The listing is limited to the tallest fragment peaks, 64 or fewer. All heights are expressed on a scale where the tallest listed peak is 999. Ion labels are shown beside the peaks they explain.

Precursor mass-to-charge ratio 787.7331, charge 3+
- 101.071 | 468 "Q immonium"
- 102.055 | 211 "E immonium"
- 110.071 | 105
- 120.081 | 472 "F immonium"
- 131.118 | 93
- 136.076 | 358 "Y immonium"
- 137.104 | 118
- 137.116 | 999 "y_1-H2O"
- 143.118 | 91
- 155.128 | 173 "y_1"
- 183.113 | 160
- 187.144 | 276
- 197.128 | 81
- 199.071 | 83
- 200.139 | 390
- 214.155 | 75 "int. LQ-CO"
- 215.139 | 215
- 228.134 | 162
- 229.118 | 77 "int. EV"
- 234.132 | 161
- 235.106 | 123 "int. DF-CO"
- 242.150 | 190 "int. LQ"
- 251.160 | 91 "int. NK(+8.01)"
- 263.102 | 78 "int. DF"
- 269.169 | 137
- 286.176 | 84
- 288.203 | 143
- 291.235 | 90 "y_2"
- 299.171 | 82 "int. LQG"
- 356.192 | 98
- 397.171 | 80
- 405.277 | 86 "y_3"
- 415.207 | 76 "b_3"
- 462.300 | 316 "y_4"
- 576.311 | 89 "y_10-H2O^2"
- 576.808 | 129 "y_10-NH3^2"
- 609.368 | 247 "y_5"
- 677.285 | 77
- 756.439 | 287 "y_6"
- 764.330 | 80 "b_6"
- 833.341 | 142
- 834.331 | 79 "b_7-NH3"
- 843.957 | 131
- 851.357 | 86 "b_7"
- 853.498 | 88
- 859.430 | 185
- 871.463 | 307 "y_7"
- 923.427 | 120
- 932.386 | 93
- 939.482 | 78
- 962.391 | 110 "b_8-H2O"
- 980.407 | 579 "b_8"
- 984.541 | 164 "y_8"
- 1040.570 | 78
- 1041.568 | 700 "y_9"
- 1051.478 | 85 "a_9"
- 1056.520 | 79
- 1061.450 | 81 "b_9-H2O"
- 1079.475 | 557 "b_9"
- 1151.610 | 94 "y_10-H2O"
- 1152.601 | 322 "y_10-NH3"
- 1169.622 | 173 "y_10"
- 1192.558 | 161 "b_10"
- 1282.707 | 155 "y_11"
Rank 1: K(+8.01)YDFDSSEVLQGLDFFGNK(+8.01)K(+8.01)
Estimated confidence: 99%
Modified residues: a heavy SILAC label on K1, a heavy SILAC label on K19 and a heavy SILAC label on K20; Theoretical neutral mass: 2360.1751 Da; Precursor mass error: +1.0 ppm; Intensity explained: 70%; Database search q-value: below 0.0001; Source protein: Probable ATP-dependent RNA helicase DDX52 (DDX52, Q9Y2R4); Location: 34-53; Species: Homo sapiens

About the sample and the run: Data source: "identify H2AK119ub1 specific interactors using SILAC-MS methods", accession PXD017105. The sample material stems from Homo sapiens. Recorded for this sample: strain: HEK293T; material: nuclear extract pull-down; extract: mononucleosome pull-down, in-gel digest; bait: H2AK119ub1 mononucleosome and unmodified H2A mononucleosome mixed. Protease: trypsin. The mass spectrometer used was Q Exactive, with HCD as the fragmentation method.